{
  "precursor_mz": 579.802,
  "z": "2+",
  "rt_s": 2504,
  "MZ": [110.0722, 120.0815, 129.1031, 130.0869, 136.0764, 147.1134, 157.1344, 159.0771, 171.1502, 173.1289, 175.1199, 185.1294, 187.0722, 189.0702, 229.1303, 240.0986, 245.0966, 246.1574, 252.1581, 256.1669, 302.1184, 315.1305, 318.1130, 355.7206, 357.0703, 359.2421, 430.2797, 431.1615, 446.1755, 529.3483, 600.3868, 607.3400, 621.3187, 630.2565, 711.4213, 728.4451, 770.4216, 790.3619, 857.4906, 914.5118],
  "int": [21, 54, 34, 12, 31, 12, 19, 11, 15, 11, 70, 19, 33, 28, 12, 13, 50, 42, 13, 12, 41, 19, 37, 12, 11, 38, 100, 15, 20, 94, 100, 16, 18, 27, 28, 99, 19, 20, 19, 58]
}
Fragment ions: 157.1344 is internal-AL-CO, 159.0771 is internal-GE-CO, 175.1199 is y1, 185.1294 is internal-AL, 187.0722 is internal-GE, 189.0702 is internal-MG, 229.1303 is y2-NH3, 245.0966 is b2, 246.1574 is y2, 256.1669 is internal-ALA, 302.1184 is b3, 315.1305 is internal-GEQ, 318.1130 is internal-MGE, 359.2421 is y3, 430.2797 is y4, 431.1615 is b4, 446.1755 is internal-MGEQ, 529.3483 is y5, 600.3868 is y6, 630.2565 is b6, 711.4213 is y7-NH3, 728.4451 is y7, 857.4906 is y8, 914.5118 is y9
Potential peptides:
- [+42.0106]-AMGEQAVALAR 0.99
Modified residues: acetylation on the N-terminus
Chemical formula: C48H83N15O16S
Backbone bonds with an ion: 9 of 10
Order not fixed by the main ion series: A1-M2

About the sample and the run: Source species: Homo sapiens. The protease used was trypsin. MS/MS fragmentation: HCD.